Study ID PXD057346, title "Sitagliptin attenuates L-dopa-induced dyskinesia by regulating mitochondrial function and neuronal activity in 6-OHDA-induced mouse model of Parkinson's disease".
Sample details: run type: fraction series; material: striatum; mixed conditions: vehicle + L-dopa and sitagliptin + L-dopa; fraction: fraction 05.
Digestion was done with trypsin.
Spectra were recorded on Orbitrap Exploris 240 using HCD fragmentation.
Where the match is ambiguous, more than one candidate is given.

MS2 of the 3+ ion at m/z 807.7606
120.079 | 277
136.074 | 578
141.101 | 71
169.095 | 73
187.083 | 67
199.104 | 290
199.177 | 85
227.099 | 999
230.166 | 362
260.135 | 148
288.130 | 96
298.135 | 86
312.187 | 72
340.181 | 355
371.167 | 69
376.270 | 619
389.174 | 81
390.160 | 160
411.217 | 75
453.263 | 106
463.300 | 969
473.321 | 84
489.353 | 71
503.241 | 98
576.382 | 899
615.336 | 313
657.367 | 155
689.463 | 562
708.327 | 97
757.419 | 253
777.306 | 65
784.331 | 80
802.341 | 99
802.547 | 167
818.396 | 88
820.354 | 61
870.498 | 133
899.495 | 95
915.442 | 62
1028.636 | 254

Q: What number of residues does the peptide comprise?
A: Peptide length = 19 residues.

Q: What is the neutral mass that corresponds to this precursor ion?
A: Mass (neutral) 2420.260 Da, computed as (m/z − 1.00728) × 3.

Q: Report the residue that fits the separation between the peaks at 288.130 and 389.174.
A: Gap 101.044: threonine (T), residue mass 101.048.

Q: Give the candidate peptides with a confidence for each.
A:
  TWTLC(cam)GTPEYLAPEIILSK(tmt) [99%]

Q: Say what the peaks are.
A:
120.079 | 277 ?
136.074 | 578 Imm-Y
141.101 | 71 int. AP-CO
169.095 | 73 int. AP
187.083 | 67 ?
199.104 | 290 int. TP
199.177 | 85 ?
227.099 | 999 int. PE
230.166 | 362 cleaved tag
260.135 | 148 a2
288.130 | 96 b2
298.135 | 86 int. APE
312.187 | 72 ?
340.181 | 355 int. PEI
371.167 | 69 b3-H2O
376.270 | 619 y1
389.174 | 81 b3
390.160 | 160 int. PEY
411.217 | 75 int. LAPE
453.263 | 106 int. PEII
463.300 | 969 y2
473.321 | 84 ?
489.353 | 71 ?
503.241 | 98 int. PEYL
576.382 | 899 y3
615.336 | 313 ?
657.367 | 155 ?
689.463 | 562 y4
708.327 | 97 ?
757.419 | 253 ?
777.306 | 65 ?
784.331 | 80 ?
802.341 | 99 b7-H2O
802.547 | 167 y5
818.396 | 88 ?
820.354 | 61 b7
870.498 | 133 ?
899.495 | 95 ?
915.442 | 62 ?
1028.636 | 254 y7

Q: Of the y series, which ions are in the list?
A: y1, y2, y3, y4, y5 and y7.

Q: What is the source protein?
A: cAMP-dependent protein kinase catalytic subunit alpha (Prkaca, P05132), residues 196 to 214; number of other genes with the same peptide: 1.

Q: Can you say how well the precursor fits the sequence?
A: m/z calculated: 807.7694. Resulting error: -10.9 ppm.

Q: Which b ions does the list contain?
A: b2, b3 and b7.